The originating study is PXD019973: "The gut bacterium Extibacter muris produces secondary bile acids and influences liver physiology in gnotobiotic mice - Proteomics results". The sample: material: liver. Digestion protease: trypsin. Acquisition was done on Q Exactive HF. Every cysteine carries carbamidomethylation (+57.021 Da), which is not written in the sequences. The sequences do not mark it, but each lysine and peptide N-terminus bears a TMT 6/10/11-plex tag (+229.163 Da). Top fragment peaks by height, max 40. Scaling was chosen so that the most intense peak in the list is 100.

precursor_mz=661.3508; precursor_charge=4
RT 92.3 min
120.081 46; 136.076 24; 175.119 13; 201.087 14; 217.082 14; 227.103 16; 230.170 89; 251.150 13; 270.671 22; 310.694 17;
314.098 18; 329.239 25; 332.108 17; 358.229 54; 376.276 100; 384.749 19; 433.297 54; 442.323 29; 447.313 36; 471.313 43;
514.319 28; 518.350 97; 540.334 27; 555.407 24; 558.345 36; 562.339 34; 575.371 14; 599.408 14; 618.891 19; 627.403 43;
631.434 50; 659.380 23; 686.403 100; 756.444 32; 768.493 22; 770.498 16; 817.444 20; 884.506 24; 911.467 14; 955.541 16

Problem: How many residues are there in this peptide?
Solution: 20 residues in total.

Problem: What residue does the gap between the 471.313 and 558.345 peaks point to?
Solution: The spacing of 87.032 matches serine (S), whose residue mass is 87.032.

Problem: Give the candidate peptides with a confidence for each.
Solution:
* QISQMADDTVAELDQHLAAK (confidence 0.99)

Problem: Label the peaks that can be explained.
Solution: 201.087 -> internal AE, 217.082 -> internal DT, 230.170 -> intact tag, 251.150 -> internal HL, 314.098 -> internal DDT-H2O, 332.108 -> internal DDT, 358.229 -> b1, 376.276 -> y1, 384.749 -> y5++, 447.313 -> y2, 471.313 -> b2, 518.350 -> y3, 540.334 -> b3-H2O, 558.345 -> b3, 631.434 -> y4, 686.403 -> b4, 768.493 -> y5, 817.444 -> b5

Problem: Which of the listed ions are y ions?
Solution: y1, y2, y3, y4 and y5.

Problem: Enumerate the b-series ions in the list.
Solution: b1, b2, b3, b4 and b5.